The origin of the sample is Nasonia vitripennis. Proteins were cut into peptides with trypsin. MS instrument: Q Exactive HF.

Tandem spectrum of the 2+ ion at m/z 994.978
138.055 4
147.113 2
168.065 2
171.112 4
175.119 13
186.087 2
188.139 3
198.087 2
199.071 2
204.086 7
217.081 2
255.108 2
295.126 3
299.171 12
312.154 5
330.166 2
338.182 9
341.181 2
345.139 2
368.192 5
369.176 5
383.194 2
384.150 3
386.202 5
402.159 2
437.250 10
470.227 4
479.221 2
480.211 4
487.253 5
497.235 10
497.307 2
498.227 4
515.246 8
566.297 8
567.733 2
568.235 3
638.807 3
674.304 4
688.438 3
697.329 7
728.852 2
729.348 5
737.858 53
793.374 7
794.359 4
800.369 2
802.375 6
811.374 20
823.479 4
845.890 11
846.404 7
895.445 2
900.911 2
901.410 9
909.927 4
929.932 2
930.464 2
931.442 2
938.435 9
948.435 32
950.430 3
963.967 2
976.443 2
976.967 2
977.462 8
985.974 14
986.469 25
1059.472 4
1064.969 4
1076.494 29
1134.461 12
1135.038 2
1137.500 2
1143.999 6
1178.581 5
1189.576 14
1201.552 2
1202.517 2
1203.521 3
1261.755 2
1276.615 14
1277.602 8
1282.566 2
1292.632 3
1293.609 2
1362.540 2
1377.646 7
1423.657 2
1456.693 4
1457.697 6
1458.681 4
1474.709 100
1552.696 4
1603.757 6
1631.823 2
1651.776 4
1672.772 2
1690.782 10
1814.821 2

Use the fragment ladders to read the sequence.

The precursor sits at m/z 994.978 with charge 2+, so the neutral mass is 1987.941 Da.

Starting from water plus a proton (19.018), the y series reads from the C-terminus:
y1 175.119: +156.101 = R
y2 338.182: +163.063 = Y
y3 437.250: +99.068 = V
y4 566.297: +129.047 = E
y5 697.329: +131.032 = M
y6 811.374: +114.045 = N
y7 948.435: +137.061 = H
y8 1076.494: +128.059 = Q
y9 1189.576: +113.082 = L/I
y10 1276.615: +87.039 = S
y11 1377.646: +101.031 = T
y12 1474.709: +97.063 = P
y13 1603.757: +129.048 = E
y14 1690.782: +87.025 = S
From the end of the y ladder to the whole peptide (MH+): 298.17 = unidentified residues

b ladder (N-terminus first), start = proton (1.007):
b2 171.112: +170.105 = a gap that fits A + V, or G + L/I (order open)
b3 299.171: +128.059 = Q
b4 386.202: +87.031 = S
b5 515.246: +129.044 = E
b? 800.369: +285.123 = unidentified residues
b? 1178.581: +378.212 = unidentified residues
b? 1292.632: +114.051 = N
b? 1423.657: +131.025 = M
b? 1552.696: +129.039 = E
b? 1651.776: +99.080 = V
b? 1814.821: +163.045 = Y
Final b -> MH+ less water: 156.12 = R

That gives [170.105 Da]QSEPTSLQHNMEVYR; these steps do not settle the rest. Read L as L or I.

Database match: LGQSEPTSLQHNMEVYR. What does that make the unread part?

170.105 Da is LG, whose residues add up to 170.106.
The peptide's calculated mass is 1987.942 Da.

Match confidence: 99%
Ions assigned: 175.12 -> y1 | 338.18 -> y2 | 437.25 -> y3 | 566.30 -> y4 | 697.33 -> y5 | 811.37 -> y6 | 948.44 -> y7 | 1076.49 -> y8 | 1189.58 -> y9 | 1276.62 -> y10 | 638.81 -> y10++ | 1377.65 -> y11 | 1474.71 -> y12 | 737.86 -> y12++ | 1603.76 -> y13 | 802.38 -> y13++ | 1690.78 -> y14 | 845.89 -> y14++ | 909.93 -> y15++ | 938.44 -> y16++ | 171.11 -> b2 | 299.17 -> b3 | 386.20 -> b4 | 515.25 -> b5 | 800.37 -> b8 | 1178.58 -> b11 | 1292.63 -> b12 | 1423.66 -> b13 | 1552.70 -> b14 | 1651.78 -> b15 | 1814.82 -> b16 | 793.37 -> y6-H2O | 794.36 -> y6-NH3 | 1059.47 -> y8-NH3 | 1456.69 -> y12-H2O | 1457.70 -> y12-NH3 | 728.85 -> y12-H2O++ | 729.35 -> y12-NH3++ | 1672.77 -> y14-H2O | 900.91 -> y15-H2O++ | 901.41 -> y15-NH3++ | 929.93 -> y16-NH3++ | 368.19 -> b4-H2O | 369.18 -> b4-NH3 | 497.24 -> b5-H2O | 895.45 -> b9-H2O | 487.25 -> a5 | 985.97 -> p-H2O++ | 986.47 -> p-NH3++ | 186.09 -> internal GQ | 199.07 -> internal SE-H2O | 217.08 -> internal SE | 345.14 -> internal QSE | 402.16 -> internal GQSE